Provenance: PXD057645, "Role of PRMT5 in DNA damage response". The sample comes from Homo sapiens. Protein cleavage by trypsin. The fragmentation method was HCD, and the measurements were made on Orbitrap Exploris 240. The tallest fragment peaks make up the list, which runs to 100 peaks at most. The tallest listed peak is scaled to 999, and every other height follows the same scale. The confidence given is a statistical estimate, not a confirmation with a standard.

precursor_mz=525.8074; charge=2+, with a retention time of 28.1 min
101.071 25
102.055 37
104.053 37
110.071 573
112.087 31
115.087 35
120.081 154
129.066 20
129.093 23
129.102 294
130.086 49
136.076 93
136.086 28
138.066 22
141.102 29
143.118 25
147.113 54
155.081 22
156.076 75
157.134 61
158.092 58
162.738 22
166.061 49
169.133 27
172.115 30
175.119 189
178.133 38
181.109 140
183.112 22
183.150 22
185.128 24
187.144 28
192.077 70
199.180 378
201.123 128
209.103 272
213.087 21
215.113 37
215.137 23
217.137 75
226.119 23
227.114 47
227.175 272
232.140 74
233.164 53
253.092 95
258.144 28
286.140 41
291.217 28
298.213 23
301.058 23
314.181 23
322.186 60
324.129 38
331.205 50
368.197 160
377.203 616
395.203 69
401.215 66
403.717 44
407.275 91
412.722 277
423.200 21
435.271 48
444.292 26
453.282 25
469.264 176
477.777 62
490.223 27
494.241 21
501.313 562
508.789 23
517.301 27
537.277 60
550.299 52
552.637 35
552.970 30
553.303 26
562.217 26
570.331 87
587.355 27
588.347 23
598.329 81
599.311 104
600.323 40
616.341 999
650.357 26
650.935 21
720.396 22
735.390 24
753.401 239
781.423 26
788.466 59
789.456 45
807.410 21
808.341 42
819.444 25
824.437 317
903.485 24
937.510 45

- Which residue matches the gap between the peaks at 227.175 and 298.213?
  Subtraction gives 71.038, which matches the residue mass of alanine (A) (71.037).

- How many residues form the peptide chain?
  Residues: 10.

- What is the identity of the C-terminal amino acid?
  Arginine, R.

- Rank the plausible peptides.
  ILAHN[Deamidated]GLVGR
Estimated confidence: high

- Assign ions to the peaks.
  110.071: imm. H, 112.087: imm. R-17, 157.134: LA-28 internal, 158.092: y1-17, 175.119: y1, 181.109: AH-28 internal, 185.128: LA internal, 199.180: a2, 209.103: AH internal, 215.113: y2-17, 227.175: b2, 232.140: y2, 253.092: HN[Deamidated] internal, 286.140: N[Deamidated]GL internal, 298.213: b3, 314.181: y3-17, 322.186: LAH internal, 324.129: AHN[Deamidated] internal, 331.205: y3, 377.203: y7(2+), 407.275: a4, 412.722: y8(2+), 423.200: HN[Deamidated]GL internal, 435.271: b4, 444.292: y4, 469.264: y9(2+), 501.313: y5, 550.299: b5, 599.311: y6-17, 616.341: y6, 720.396: b7, 753.401: y7, 807.410: y8-17, 824.437: y8

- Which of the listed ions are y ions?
  y1, y2, y3, y4, y5, y6, y7, y8 and y9.

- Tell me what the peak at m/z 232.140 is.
  What appears at m/z 232.140 is y2, namely the last 2 residues (GR), charge 1+.